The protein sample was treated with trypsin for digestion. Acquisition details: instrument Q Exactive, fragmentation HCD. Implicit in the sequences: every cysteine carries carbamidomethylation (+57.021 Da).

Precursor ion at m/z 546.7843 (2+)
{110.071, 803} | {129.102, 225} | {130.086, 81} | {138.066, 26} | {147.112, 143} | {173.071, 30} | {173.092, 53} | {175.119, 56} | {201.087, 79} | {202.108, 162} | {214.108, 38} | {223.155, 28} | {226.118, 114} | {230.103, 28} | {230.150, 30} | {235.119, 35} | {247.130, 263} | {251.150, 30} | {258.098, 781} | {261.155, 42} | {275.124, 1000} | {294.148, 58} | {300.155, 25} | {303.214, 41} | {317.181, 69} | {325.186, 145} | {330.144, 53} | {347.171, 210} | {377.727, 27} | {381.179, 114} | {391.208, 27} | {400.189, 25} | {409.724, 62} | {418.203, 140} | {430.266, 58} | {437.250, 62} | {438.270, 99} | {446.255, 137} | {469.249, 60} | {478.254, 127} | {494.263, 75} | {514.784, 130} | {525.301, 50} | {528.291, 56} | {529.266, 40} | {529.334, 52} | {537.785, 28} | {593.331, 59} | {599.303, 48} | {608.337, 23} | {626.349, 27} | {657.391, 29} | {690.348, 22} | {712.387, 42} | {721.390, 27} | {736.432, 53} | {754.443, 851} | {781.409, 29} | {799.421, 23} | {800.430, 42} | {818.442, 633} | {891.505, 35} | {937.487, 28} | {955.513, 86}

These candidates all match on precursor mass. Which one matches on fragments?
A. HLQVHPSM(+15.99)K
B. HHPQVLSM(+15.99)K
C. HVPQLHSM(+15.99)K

Which one? B, HHPQVLSM(+15.99)K.

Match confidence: 99%
Fragment assignments: y1 at 147.11; y2 at 294.15; y3 at 381.18; y4 at 494.26; y5 at 593.33; y6 at 721.39; y7 at 818.44; y7++ at 409.72; y8++ at 478.25; b2 at 275.12; b5 at 599.30; b5++ at 300.16; b6 at 712.39; b7 at 799.42; y1-H2O at 129.10; y1-NH3 at 130.09; y2-CH4SO at 230.15; y3-CH4SO at 317.18; y4-CH4SO at 430.27; y5-CH4SO at 529.33; y6-CH4SO at 657.39; y7-CH4SO at 754.44; y7-H2O at 800.43; y7-CH4SO++ at 377.73; y8-CH4SO at 891.51; y8-H2O at 937.49; y8-CH4SO++ at 446.26; y8-H2O++ at 469.25; b7-H2O at 781.41; b7-H2O++ at 391.21; a2 at 247.13; p-CH4SO++ at 514.78; internal-PQ at 226.12; internal-HP at 235.12; internal-PQV at 325.19; internal-PQVL at 438.27; internal-PQVLS at 525.30; H immonium at 110.07